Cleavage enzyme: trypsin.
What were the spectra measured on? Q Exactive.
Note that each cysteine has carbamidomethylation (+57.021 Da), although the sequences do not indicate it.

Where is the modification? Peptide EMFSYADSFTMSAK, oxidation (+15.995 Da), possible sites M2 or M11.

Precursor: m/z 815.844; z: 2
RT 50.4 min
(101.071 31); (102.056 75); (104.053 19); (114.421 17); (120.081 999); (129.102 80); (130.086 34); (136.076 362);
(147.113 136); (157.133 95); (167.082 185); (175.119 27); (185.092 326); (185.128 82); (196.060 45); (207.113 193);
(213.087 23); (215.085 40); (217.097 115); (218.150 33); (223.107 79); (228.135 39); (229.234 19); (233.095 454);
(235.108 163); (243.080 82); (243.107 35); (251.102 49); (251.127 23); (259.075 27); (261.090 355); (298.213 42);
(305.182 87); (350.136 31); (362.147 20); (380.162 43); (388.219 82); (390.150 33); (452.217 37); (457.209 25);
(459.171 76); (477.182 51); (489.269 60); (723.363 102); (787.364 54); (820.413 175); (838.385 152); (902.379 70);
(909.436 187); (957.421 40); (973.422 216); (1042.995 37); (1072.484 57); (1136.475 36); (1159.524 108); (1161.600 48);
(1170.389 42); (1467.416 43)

Ion(s) b2 at 261.090, y8 at 902.379 and y9 at 973.422: match for M11, no match for M2. Site: M11. Peptide: EMFSYADSFTM[+15.9949]SAK.

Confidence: secure
Peaks accounted for:
ion	m/z
a1	102.056
immonium M	104.053
immonium F	120.081
y1-H2O	129.102
y1-NH3	130.086
immonium Y	136.076
y1	147.113
internal-FS-CO	207.113
internal-FS-H2O	217.097
y2	218.150
internal-SY-CO	223.107
a2	233.095
internal-FS	235.108
b2-H2O	243.080
internal-SY	251.102
b2	261.090
y3	305.182
internal-YAD	350.136
a3	380.162
y4-CH4SO	388.219
b3-H2O	390.150
y4	452.217
b4-H2O	477.182
y5-CH4SO	489.269
y7-CH4SO	723.363
y7	787.364
y8	902.379
y9-CH4SO	909.436
y9	973.422
y10	1136.475
y11-CH4SO	1159.524